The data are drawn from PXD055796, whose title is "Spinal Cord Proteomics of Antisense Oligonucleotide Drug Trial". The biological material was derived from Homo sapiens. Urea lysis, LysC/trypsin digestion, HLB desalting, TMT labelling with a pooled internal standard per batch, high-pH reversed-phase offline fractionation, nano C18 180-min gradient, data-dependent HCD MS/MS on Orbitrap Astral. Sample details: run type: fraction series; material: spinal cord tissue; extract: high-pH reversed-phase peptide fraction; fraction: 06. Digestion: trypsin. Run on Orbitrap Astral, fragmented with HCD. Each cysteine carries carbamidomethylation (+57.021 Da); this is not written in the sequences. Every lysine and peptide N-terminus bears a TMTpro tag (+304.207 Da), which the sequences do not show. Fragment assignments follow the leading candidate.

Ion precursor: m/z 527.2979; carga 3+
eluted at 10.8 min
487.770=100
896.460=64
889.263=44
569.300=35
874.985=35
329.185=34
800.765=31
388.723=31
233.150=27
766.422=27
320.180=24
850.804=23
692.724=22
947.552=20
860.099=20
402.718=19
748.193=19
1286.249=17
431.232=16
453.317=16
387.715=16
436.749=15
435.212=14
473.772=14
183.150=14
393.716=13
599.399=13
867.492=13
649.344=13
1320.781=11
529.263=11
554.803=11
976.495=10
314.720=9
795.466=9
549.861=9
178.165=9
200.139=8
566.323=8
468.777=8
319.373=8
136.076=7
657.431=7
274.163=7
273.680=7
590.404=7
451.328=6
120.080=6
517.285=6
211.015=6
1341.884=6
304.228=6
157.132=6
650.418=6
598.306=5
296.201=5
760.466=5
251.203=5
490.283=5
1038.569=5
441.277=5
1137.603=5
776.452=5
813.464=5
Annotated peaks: 233.150 (y(2) +TL), 776.452 (y(7)), 329.185 (b(3)^2 +HSQ), 402.718 (b(4)^2 +F), 487.770 (b(6)^2 +IG), 1137.603 (b(7) +Y), 569.300 (b(7)^2), 320.180 (b(3)-18^2), 393.716 (b(4)-18^2), 120.080 (immonium F), 136.076 (immonium Y)
Putative peptide: HSQFIGYPITL - fair, 75% or HSQFLGYPITL - speculative, 15%
These differ only by I and L, which have the same mass.
Precursor neutral mass: 1578.872 Da